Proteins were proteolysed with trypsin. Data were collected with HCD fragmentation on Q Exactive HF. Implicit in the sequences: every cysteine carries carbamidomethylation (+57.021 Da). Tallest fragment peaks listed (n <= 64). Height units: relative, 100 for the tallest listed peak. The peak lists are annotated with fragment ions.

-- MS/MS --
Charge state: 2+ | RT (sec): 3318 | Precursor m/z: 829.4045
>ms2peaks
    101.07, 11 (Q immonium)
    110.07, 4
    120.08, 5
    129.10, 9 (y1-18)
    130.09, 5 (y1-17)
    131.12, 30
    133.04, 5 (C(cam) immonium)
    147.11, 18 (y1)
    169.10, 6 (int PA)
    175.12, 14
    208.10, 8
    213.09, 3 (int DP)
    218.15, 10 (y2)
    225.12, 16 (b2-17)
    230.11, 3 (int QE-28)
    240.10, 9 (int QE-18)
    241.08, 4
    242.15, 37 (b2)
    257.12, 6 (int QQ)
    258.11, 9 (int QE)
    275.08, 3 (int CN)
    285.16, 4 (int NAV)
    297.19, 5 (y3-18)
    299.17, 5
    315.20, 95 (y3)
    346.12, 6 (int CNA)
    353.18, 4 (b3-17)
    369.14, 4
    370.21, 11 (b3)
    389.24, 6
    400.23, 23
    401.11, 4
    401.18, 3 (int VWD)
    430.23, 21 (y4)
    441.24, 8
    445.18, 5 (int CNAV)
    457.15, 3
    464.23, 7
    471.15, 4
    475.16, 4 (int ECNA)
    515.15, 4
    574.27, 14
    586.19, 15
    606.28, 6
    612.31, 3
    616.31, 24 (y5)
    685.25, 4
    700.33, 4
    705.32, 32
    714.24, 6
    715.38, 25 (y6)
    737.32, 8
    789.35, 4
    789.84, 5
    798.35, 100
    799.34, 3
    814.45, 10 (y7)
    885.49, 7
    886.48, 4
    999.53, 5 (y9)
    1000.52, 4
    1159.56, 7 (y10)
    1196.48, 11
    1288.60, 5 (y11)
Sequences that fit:
  LQQECNAVVWDPAK - 99%
Calculated mass: 1656.7930 Da | Mass error: +0.9 ppm | Bond coverage: 11 of 13